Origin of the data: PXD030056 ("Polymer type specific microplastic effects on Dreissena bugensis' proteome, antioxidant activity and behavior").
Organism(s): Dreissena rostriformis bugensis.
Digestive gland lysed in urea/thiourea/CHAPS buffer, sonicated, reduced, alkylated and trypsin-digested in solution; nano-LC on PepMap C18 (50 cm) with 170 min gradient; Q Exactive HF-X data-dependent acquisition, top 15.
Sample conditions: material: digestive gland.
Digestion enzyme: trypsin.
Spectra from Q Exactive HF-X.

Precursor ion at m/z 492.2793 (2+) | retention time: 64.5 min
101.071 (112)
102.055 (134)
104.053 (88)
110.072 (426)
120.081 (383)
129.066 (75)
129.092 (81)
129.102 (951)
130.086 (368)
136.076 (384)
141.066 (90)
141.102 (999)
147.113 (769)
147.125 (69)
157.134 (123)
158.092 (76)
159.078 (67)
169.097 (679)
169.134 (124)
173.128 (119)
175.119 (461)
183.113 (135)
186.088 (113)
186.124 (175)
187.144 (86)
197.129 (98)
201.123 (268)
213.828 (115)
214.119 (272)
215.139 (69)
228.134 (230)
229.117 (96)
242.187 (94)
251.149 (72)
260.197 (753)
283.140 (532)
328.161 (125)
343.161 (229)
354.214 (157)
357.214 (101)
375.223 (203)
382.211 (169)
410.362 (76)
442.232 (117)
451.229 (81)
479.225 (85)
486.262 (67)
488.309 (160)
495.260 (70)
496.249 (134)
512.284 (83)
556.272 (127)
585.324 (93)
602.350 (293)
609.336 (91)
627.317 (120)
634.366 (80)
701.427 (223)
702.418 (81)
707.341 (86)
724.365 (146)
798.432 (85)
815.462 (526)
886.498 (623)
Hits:
1) PANVNLDLK (very strong, 99%)
Modifications: none
Chemical formula: C43H74N12O14
Calculated monoisotopic mass: 982.5447 Da
Mass error: -0.7 ppm
Share of listed intensity explained: 69%
Bonds covered: 8 of 8
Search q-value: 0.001
Neutral mass: 982.544 Da
Interpreted peaks: 147.113 [y1], 260.197 [y2], 375.223 [y3], 488.309 [y4], 602.350 [y5], 815.462 [y7], 886.498 [y8], 169.097 [b2], 283.140 [b3], 382.211 [b4], 496.249 [b5], 609.336 [b6], 724.365 [b7], 129.102 [y1-H2O], 130.086 [y1-NH3], 242.187 [y2-H2O], 357.214 [y3-H2O], 585.324 [y5-NH3], 798.432 [y7-NH3], 479.225 [b5-NH3], 707.341 [b7-NH3], 141.102 [a2], 354.214 [a4], 158.092 [int AN-CO], 186.088 [int AN], 186.124 [int NV-CO], 201.123 [int LD-CO], 214.119 [int NV], 228.134 [int NL], 229.117 [int LD], 328.161 [int NVN], 343.161 [int NLD], 442.232 [int VNLD]